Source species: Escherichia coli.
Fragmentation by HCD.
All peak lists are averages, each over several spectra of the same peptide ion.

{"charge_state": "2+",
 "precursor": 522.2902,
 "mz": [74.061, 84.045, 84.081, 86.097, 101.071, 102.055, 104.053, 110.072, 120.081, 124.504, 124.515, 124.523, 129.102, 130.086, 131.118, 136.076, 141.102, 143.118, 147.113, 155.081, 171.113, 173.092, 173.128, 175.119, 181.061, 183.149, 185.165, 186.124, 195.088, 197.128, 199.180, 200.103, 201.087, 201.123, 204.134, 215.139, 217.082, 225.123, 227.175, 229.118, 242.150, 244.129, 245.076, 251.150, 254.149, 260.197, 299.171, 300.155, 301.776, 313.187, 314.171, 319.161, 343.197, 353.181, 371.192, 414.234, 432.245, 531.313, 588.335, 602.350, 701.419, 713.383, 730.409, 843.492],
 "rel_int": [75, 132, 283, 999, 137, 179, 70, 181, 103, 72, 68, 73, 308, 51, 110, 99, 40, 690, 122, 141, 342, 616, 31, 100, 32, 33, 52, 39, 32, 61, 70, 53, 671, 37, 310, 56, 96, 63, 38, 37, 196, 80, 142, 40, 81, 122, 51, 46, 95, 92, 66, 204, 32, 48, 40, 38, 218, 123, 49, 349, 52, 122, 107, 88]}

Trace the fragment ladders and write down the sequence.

Precursor neutral mass is 1042.566 Da (m/z 522.2902, charge state 2+).

y fragments, read from the C-terminus, starting with one water and one proton (19.018):
y1 147.113: +128.095 = K
y2 204.134: +57.021 = G
y3 319.161: +115.027 = D
y4 432.245: +113.084 = L/I
y5 531.313: +99.068 = V
y6 602.350: +71.037 = A
y7 730.409: +128.059 = Q
y8 843.492: +113.083 = L/I
MH+ - last y ion: 200.08 = a gap consistent with A + E, or C + P

b ladder, read from the N-terminal end, beginning with a proton (1.007):
b2 201.087: +200.080 = a gap consistent with A + E, or C + P
b3 314.171: +113.084 = L/I

Together the steps give <200.080>LQAVLDGK, with each open stretch written as its mass. I and L are not distinguished.

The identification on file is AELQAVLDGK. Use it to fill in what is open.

200.080 = AE (calculated 200.080)
Calculated mass 1042.566 Da; observed 1042.566 Da.

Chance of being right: 99%
Matched peaks: 147.113: y1, 204.134: y2, 319.161: y3, 432.245: y4, 531.313: y5, 602.350: y6, 730.409: y7, 843.492: y8, 201.087: b2, 314.171: b3, 129.102: y1-H2O, 130.086: y1-NH3, 186.124: y2-H2O, 414.234: y4-H2O, 713.383: y7-NH3, 173.092: a2, 143.118: AV-CO internal, 171.113: AV internal, 200.103: QA internal, 201.123: LD-CO internal, 229.118: LD internal, 242.150: LQ internal, 299.171: QAV internal, 313.187: LQA internal, 353.181: ELQ-H2O internal, 371.192: ELQ internal, 84.045: Imm-E-H2O, 84.081: Imm-K-NH3, 86.097: Imm-L/I, 101.071: Imm-Q, 102.055: Imm-E